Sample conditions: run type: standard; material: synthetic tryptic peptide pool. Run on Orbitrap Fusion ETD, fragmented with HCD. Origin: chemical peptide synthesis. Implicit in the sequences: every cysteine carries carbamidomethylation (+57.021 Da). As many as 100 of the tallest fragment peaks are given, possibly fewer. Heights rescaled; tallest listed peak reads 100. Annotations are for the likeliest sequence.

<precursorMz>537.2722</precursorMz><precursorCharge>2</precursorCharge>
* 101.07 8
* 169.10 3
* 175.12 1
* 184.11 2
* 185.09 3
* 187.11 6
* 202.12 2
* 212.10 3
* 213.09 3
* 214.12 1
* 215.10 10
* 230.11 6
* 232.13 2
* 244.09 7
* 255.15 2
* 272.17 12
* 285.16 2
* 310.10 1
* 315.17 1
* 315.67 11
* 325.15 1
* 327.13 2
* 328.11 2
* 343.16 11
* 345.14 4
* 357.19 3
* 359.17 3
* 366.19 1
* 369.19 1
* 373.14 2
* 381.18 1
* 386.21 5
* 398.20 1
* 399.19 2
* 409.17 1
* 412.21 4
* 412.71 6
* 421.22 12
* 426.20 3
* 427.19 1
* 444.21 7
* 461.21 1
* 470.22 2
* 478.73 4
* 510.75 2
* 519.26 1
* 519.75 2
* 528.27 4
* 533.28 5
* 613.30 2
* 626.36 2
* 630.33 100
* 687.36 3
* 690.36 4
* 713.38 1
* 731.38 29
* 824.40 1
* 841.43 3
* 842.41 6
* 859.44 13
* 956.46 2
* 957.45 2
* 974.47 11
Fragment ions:
101.07,Imm-Q
175.12,y1+
184.11,internal NP-CO
187.11,a2+
202.12,internal QT-CO
212.10,internal NP
215.10,b2+
230.11,internal QT
244.09,internal DQ
255.15,y2-NH3+
272.17,y2+
315.17,a3+
315.67,y5++
325.15,b3-H2O+
327.13,internal DQT-H2O
343.16,b3+
345.14,internal DQT
357.19,y6-H2O++
359.17,internal PFN
366.19,y6++
369.19,y3-NH3+
386.21,y3+
421.22,y7-H2O++
426.20,b4-H2O+
427.19,b4-NH3+
444.21,b4+
478.73,y8-H2O++
528.27,prec-H2O++
533.28,y4+
613.30,y5-NH3+
630.33,y5+
713.38,y6-H2O+
731.38,y6+
841.43,y7-H2O+
842.41,y7-NH3+
859.44,y7+
956.46,y8-H2O+
957.45,y8-NH3+
974.47,y8+
Proposed sequence: VDQTPFNPR, high, 99%
Monoisotopic mass: 1072.5302 Da | Explained intensity: 85% | Bond coverage: 8 of 8 | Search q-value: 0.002 | Specificity: one end was not made by the enzyme